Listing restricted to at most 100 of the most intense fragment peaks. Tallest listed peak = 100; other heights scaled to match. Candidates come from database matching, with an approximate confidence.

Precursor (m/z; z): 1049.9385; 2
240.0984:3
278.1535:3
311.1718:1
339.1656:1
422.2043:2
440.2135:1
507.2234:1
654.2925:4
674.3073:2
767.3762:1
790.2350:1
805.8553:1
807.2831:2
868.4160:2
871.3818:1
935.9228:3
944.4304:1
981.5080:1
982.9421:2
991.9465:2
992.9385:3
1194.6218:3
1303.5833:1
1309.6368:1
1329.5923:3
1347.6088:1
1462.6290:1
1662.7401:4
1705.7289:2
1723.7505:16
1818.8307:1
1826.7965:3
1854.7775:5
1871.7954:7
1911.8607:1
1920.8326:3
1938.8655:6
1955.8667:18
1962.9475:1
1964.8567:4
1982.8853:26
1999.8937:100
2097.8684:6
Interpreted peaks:
y2: 278.1535
y4: 507.2234
y5: 654.2925
y6: 767.3762
y7: 868.4160
y8: 981.5080
y10: 1194.6218
y11: 1309.6368
b7: 790.2350
b13-H3PO4: 1347.6088
b16-H3PO4: 1723.7505
Top candidate: AS[Phospho]GVT[Phospho]VDDNVLTIFNDMK
ID confidence: 99%
Not ruled out: none in contention
Chemical formula: C83H137N21O36P2S | Monoisotopic mass: 2097.8731 Da | Explained intensity: 14% | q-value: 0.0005 | Protein: Cofilin-1 (cfl1, A0A6P6L9Z3) | Order not shown by the fragments: A1-D7, N9-V10, N15-D16, M17-K18

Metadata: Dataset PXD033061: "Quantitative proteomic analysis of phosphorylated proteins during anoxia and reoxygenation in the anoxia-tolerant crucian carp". The sample derives from Carassius carassius. Brain tissue lysed, acetone-precipitated, reduced, alkylated and trypsin-digested; phosphopeptides enriched on TiO2; nano-LC C18 50 cm, 180 min gradient; Q Exactive data-dependent top-10 HCD, label-free quantitation. enzyme=trypsin. MS used: Q Exactive.